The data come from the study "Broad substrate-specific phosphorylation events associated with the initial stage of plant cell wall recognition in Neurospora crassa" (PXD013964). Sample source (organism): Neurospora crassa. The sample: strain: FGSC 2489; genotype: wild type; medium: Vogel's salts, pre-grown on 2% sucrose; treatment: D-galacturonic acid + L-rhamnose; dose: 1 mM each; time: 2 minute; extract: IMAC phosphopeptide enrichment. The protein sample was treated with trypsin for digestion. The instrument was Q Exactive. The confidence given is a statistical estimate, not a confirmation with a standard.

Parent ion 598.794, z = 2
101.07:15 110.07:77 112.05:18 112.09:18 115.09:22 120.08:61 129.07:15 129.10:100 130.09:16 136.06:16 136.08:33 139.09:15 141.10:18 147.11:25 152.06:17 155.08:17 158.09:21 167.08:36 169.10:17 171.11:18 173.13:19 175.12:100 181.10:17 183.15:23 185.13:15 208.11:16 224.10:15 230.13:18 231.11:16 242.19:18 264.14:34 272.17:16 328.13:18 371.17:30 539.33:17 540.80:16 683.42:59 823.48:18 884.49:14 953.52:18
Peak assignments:
| m/z | ion |
|---|---|
| 101.07 | a1 |
| 112.09 | imm. R-NH3 |
| 120.08 | imm. F |
| 158.09 | y1-NH3 |
| 175.12 | y1 |
| 683.42 | y6 |
| 823.48 | y8-H3PO4 |
Hits:
1) QFS(+79.97)APLQAVR 90%
Modified residues: phosphorylation on S3
Molecular formula: C50H82N15O17P
Intensity explained: 27%
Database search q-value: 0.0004
Protein: Uncharacterized protein (NCU06759, V5INF7)
Location: 154-163
Measured neutral mass: 1195.573 Da